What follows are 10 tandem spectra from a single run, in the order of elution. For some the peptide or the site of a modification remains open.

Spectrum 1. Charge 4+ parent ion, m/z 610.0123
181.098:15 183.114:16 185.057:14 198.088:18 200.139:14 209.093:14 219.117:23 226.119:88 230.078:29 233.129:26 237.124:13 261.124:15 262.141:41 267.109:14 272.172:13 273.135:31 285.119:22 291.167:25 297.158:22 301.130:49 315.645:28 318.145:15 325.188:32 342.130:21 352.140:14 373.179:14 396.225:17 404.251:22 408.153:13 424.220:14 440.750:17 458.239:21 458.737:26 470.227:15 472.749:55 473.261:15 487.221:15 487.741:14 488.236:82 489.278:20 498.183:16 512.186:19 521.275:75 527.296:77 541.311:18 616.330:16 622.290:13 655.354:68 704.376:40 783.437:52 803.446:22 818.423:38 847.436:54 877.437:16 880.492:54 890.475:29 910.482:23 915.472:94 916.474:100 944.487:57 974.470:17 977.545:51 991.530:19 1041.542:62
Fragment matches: 262.141 y2 +DK, 488.236 y4 +PE, 616.330 y5 +K, 877.437 y7 +FN, 301.130 b2 +HY, 512.186 b7^2, 470.227 y4-H2O, 273.135 a2
Sequences that fit:
1. HYC(cam)GK(cam)C(cam)C(cam)LTYC(cam)FNKPEDK (prob. 35%)

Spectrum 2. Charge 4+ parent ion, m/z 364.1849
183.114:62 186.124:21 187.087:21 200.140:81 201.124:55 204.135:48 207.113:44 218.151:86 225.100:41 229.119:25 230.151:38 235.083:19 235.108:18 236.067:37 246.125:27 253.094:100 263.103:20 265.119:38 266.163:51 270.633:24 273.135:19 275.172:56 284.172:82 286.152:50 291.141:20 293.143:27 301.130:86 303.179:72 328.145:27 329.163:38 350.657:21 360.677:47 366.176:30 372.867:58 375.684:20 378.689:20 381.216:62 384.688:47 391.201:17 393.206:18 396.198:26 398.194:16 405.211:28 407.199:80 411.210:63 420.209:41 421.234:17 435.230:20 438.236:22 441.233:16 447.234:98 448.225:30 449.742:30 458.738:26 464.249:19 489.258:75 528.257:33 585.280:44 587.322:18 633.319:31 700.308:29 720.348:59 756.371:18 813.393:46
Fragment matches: no ion series assigned
Sequences that fit: no confident match

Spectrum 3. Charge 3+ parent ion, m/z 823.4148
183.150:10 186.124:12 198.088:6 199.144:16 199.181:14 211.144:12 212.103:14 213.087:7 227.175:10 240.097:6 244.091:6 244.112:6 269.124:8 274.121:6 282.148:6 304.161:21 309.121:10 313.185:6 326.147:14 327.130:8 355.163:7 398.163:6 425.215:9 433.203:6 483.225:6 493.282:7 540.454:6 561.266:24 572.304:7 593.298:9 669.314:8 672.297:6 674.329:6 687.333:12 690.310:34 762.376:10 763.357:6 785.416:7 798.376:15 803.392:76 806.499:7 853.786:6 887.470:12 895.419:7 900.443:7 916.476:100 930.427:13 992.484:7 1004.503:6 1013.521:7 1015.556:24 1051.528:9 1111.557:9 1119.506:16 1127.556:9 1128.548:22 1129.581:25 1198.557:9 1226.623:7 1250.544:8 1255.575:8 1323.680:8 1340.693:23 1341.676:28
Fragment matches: 304.161 y2 +ER, 433.203 y3 +E, 561.266 y4 +Q, 690.310 y5 +E, 803.392 y6 +I, 916.476 y7 +I, 1015.556 y8 +V, 1129.581 y9 +N, 1340.693 y11 +PN, 199.144 b2 +VV, 313.185 b3 +N, 785.416 b8, 900.443 b9 +D, 1013.521 b10 +L, 1128.548 b11 +D, 672.297 y5-H2O, 1111.557 y9-H2O, 1226.623 y10-NH3, 1323.680 y11-NH3, 186.124 internal GK, 199.181 internal II-CO, 212.103 internal PN, 213.087 internal DP, 227.175 internal II, 244.091 internal NQ(deam), 326.147 internal PNN, 327.130 internal DPN, 425.215 internal PNNV
Sequences that fit:
1. VVNQ(deam)GTGKDLDPNNVIIEQEER (prob. 60%)
2. VVN(deam)QGTGKDLDPNNVIIEQEER (prob. 20%)

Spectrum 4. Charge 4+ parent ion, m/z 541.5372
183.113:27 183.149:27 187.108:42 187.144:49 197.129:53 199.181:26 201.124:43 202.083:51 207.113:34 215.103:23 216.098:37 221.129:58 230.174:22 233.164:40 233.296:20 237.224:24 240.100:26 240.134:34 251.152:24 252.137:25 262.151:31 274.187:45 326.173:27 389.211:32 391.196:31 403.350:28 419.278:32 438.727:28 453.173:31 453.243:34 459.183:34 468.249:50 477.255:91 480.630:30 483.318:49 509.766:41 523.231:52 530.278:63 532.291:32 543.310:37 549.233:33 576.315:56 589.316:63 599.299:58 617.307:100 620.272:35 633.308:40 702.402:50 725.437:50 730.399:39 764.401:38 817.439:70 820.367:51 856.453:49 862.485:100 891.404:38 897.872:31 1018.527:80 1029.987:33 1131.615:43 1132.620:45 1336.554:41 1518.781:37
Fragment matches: 262.151 y2 +SR, 391.196 y3 +E, 576.315 y4 +K(cam), 1018.527 y8, 509.766 y8^2, 1131.615 y9 +L, 530.278 b4, 617.307 b5 +S, 730.399 b6 +L, 817.439 b7 +S, 599.299 b5-H2O, 589.316 a5, 702.402 a6, 1132.620 y9 13C
Sequences that fit:
1. MRIESLSSQLSNLQK(cam)ESR (prob. 75%)

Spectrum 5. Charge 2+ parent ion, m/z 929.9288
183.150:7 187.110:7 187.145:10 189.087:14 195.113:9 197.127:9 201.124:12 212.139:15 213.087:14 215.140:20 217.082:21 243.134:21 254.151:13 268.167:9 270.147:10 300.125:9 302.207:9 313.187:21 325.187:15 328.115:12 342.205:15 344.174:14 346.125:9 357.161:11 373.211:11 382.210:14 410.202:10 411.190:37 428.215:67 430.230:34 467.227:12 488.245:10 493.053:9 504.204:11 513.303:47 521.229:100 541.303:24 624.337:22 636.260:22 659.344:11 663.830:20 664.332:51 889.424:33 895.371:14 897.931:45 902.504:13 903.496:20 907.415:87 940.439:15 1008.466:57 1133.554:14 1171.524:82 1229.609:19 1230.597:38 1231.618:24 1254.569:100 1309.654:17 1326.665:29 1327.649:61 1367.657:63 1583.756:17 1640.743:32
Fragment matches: 521.229 y3 +C(cam)WR, 636.260 y4 +D, 907.415 y7 +GTL, 1008.466 y8 +T, 1171.524 y9 +Y, 212.139 b2 +(+26)-KG, 313.187 b3 +T, 428.215 b4 +D, 541.303 b5 +I, 344.174 y2-NH3, 504.204 y3-NH3, 1254.569 y10-CH4SO, 1640.743 y14-CH4SO, 195.113 b2-NH3, 410.202 b4-H2O, 411.190 b4-NH3, 624.337 b6-CH4SO, 513.303 a5, 897.931 p-CH4SO^2, 373.211 internal TGTL
Sequences that fit:
1. (+26)-KGTDIM(ox)YTGTLDC(cam)WR (prob. 75%)

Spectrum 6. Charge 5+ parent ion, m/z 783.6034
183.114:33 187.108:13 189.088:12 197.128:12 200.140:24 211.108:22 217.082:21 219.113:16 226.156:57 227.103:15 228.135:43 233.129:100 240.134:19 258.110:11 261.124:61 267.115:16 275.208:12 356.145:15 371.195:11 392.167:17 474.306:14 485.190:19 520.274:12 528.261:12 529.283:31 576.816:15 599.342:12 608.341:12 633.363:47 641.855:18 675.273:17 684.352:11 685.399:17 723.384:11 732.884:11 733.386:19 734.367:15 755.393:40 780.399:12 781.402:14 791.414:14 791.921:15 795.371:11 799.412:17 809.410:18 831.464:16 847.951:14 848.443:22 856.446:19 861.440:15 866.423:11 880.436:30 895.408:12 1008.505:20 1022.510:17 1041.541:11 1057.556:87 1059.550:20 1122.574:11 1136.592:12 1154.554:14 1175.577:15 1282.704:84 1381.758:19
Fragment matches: 275.208 y2 +KK, 474.306 y4 +AQ, 831.464 y7 +EEV, 1057.556 y9 +PE, 529.283 y9^2, 1282.704 y11 +PK, 641.855 y11^2, 1381.758 y12 +V, 228.135 b2 +IN, 685.399 y6-NH3, 520.274 y9-H2O^2, 211.108 b2-NH3, 200.140 a2, 356.145 internal PEE, 371.195 internal EQI, 392.167 internal PYM, 485.190 internal PEEE
Sequences that fit:
1. INPYMSSPC(cam)HIEM(ox)ILTEKEQIVPKPEEEVAQKK isolated at M+2 (prob. 30%)
2. INPYM(ox)SSPC(cam)HIEMILTEKEQIVPKPEEEVAQKK isolated at M+2 (prob. 25%)

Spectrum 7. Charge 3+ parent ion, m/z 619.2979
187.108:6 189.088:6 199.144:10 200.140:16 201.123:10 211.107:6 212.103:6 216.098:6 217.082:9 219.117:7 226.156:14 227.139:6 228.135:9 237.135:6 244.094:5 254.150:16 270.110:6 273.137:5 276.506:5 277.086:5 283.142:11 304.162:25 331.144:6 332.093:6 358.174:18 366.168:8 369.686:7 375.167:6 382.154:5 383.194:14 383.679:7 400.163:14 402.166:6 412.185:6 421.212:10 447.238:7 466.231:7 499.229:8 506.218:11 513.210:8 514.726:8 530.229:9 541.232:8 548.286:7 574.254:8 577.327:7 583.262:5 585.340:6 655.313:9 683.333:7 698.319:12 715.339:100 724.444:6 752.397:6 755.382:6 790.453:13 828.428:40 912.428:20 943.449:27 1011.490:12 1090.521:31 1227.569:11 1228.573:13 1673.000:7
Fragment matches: 304.162 y2 +ER, 715.339 y6, 358.174 y6^2, 828.428 y7 +L, 943.449 y8 +D, 1090.521 y9 +F, 1227.569 y10 +H, 254.150 b2 +(+26)-IN, 383.194 b3 +E, 530.229 b4 +M(ox), 383.679 b6^2 +VH, 514.726 b8^2 +FD, 698.319 y6-NH3, 655.313 y11-NH3^2, 366.168 b3-NH3, 466.231 b4-CH4SO, 513.210 b4-NH3, 375.167 b6-NH3^2, 506.218 b8-NH3^2, 226.156 a2, 216.098 internal NE-CO, 237.135 internal VH, 244.094 internal NE, 277.086 internal EM(ox), 283.142 internal PGQ, 400.163 internal HFD, 412.185 internal PGQE, 499.229 internal VHFD, 1228.573 y10 13C
Sequences that fit:
1. (+26)-INEM(ox)VHFDLPGQEER (prob. 80%)

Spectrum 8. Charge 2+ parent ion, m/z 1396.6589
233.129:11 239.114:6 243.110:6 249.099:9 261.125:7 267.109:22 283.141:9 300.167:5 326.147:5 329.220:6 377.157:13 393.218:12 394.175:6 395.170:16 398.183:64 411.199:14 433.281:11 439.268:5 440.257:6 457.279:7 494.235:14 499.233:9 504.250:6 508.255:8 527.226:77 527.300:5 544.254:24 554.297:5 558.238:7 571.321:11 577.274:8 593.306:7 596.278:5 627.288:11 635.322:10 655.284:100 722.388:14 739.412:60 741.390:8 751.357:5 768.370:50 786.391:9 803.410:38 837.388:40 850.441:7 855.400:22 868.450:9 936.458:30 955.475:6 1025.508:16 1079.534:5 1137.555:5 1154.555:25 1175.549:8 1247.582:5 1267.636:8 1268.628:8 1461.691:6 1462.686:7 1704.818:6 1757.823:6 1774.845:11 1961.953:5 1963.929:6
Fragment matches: 393.218 y3 +M(ox)VK, 635.322 y5 +NQ, 803.410 y7 +PA, 1079.534 y9 +FE, 261.125 b2 +(+26)-AY, 398.183 b3 +H, 527.226 b4 +E, 655.284 b5 +Q, 768.370 b6 +L, 855.400 b7 +S, 1025.508 b9 +VA, 1154.555 b10 +E, 1267.636 b11 +I, 329.220 y3-CH4SO, 457.279 y4-CH4SO, 504.250 y4-NH3, 571.321 y5-CH4SO, 739.412 y7-CH4SO, 786.391 y7-NH3, 868.450 y8-CH4SO, 1175.549 y10-CH4SO, 1461.691 y13-CH4SO, 1774.845 y16-CH4SO, 243.110 b2-H2O, 837.388 b7-H2O, 936.458 b8-H2O, 233.129 a2, 499.233 a4, 627.288 a5, 239.114 internal HE-CO, 249.099 internal HE-H2O, 267.109 internal HE, 283.141 internal PAN, 377.157 internal HEQ-H2O, 395.170 internal HEQ, 411.199 internal PANQ, 508.255 internal HEQL, 558.238 internal PANQM(ox), 1462.686 y13-CH4SO 13C
Sequences that fit:
1. (+26)-AYHEQLSVAEITNAC(cam)FEPANQM(ox)VK (prob. 90%)
Error: +3.1 ppm; Backbone bonds with an ion: 13 of 23

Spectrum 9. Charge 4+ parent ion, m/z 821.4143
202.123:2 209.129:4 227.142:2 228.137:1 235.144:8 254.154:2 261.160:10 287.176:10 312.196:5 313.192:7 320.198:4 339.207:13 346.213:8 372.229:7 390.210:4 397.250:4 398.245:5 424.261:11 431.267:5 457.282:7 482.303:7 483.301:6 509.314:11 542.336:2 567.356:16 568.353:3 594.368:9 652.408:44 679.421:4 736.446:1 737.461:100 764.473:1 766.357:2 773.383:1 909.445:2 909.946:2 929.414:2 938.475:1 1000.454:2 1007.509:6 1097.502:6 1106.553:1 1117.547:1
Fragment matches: no ion series assigned
Sequences that fit: no reliable match

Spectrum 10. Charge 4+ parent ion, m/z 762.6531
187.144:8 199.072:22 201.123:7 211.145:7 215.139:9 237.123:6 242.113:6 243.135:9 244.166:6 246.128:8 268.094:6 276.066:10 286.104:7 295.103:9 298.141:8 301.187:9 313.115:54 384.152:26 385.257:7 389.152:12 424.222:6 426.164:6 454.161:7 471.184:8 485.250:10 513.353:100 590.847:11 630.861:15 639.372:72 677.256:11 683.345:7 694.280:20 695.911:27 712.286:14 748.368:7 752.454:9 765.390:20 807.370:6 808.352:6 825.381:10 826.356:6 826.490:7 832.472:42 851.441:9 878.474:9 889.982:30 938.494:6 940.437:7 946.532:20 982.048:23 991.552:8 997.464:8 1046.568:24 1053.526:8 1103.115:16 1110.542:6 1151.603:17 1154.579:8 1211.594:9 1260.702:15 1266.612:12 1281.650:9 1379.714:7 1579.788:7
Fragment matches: 385.257 y3 +PLR, 513.353 y4 +K, 826.490 y7 +PTD, 590.847 y10^2 +PTR, 639.372 y11^2 +P, 695.911 y12^2 +L, 752.454 y13^2 +I, 832.472 y14^2 +C(cam), 889.982 y15^2 +D, 946.532 y16^2 +L, 982.048 y17^2 +A, 1046.568 y18^2 +E, 1103.115 y19^2 +L, 1260.702 y22^2 +TTL, 199.072 b2 +(+26)-DG, 313.115 b3 +N, 384.152 b4 +A, 471.184 b5 +S, 630.861 y11-NH3^2, 295.103 b3-H2O, 454.161 b5-NH3, 712.286 b8-H2O, 825.381 b9-H2O, 826.356 b9-NH3, 187.144 internal TL-CO, 211.145 internal LP, 215.139 internal TL, 243.135 internal LE, 276.066 internal DC(cam), 389.152 internal LDC(cam)
Sequences that fit:
1. (+26)-DGNASGTTLLEALDC(cam)ILPPTRPTDKPLR (prob. 90%)
Error: +2.5 ppm; Backbone bonds with an ion: 18 of 27

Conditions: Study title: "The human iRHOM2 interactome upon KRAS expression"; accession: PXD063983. Derived from Homo sapiens. Sample details: material: cells (anti-HA immunoprecipitate); genotype: HA-iRhom2 wild type; treatment: KRAS G12V expression; medium: DMEM high glucose with 10% FBS; extract: anti-HA pull-down, on-bead tryptic digest. The protein sample was treated with trypsin for digestion. Instrument and fragmentation method: Q Exactive, HCD.